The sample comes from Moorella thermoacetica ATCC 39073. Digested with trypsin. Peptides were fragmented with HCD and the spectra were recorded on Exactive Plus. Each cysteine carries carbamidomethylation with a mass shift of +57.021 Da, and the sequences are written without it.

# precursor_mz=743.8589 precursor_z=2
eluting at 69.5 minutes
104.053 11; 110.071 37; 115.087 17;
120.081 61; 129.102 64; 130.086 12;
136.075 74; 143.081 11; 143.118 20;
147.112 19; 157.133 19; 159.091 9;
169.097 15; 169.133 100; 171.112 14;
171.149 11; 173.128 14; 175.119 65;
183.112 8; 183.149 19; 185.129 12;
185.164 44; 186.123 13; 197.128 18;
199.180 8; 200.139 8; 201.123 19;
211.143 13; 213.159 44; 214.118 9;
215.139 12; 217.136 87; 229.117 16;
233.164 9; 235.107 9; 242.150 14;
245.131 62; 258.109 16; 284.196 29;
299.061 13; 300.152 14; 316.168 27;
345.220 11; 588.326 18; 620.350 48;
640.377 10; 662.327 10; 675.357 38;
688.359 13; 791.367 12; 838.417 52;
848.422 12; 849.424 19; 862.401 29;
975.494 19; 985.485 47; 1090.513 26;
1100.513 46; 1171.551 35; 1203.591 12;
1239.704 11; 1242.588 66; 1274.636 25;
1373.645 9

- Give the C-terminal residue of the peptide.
  Arginine, R.

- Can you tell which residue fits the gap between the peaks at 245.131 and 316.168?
  The match is alanine (A): gap 71.037, residue mass 71.037.

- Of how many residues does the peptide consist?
  It has 13 residues.

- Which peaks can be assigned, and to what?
  * 104.053 = Imm-M
* 115.087 = int(AA-CO)
* 120.081 = Imm-F
* 136.075 = Imm-Y
* 143.081 = int(AA)
* 143.118 = int(GI-CO)
* 159.091 = Imm-W
* 171.112 = int(GI)
* 175.119 = y(1)+
* 217.136 = a(2)+
* 245.131 = b(2)+
* 258.109 = int(AAD)
* 316.168 = b(3)+
* 345.220 = y(3)+
* 588.326 = y(5)+
* 675.357 = y(6)+
* 838.417 = y(7)+
* 985.485 = y(8)+
* 1100.513 = y(9)+
* 1171.551 = y(10)+
* 1242.588 = y(11)+

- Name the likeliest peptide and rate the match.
  LMAADFYSGWGIR
Est. probability: 0.99
Competing matches: n/a

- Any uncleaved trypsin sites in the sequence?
  No missed sites.

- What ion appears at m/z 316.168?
  m/z 316.168 corresponds to b(3)+, i.e. the first 3 residues (LMA), charge 1+.

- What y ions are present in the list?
  y1, y3, y5, y6, y7, y8, y9, y10 and y11.

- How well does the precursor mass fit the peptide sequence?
  By calculation the m/z is 743.8610, which means an error of -2.8 ppm.